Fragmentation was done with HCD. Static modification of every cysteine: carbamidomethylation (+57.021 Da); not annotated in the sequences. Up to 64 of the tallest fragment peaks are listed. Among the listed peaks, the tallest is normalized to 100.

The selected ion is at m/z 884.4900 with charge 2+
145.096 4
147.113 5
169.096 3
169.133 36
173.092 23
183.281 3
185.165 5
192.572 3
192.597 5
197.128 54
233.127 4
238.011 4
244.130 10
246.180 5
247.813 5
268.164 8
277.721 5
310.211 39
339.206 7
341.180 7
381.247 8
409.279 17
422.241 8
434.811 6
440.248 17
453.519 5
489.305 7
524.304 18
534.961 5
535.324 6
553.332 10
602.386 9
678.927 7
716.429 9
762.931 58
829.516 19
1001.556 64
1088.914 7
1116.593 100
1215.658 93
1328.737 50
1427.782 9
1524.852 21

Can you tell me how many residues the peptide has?
18 amino acid residues.

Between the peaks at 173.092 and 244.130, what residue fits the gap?
Spacing 71.038 -> alanine (A), residue mass 71.037.

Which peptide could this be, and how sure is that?
TAAPVLVDGDLNLGSVVK
Match confidence: almost certain

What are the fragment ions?
145.096 a2; 147.113 y1; 169.096 int. AP; 169.133 int. PV-CO; 173.092 b2; 197.128 int. PV; 244.130 b3; 246.180 y2; 268.164 int. APV; 310.211 int. PVL; 341.180 b4; 381.247 int. APVL; 409.279 int. PVLV; 422.241 b5-H2O; 440.248 b5; 489.305 y5; 524.304 int. PVLVD; 535.324 b6-H2O; 553.332 b6; 602.386 y6; 716.429 y7; 762.931 y15²⁺; 829.516 y8; 1001.556 y10; 1116.593 y11; 1215.658 y12; 1328.737 y13; 1427.782 y14; 1524.852 y15

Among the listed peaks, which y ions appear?
y1, y2, y5, y6, y7, y8, y10, y11, y12, y13, y14 and y15.

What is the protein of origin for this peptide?
Cartilage acidic protein 1 (CRTAC1, Q9NQ79), residues 637 to 654.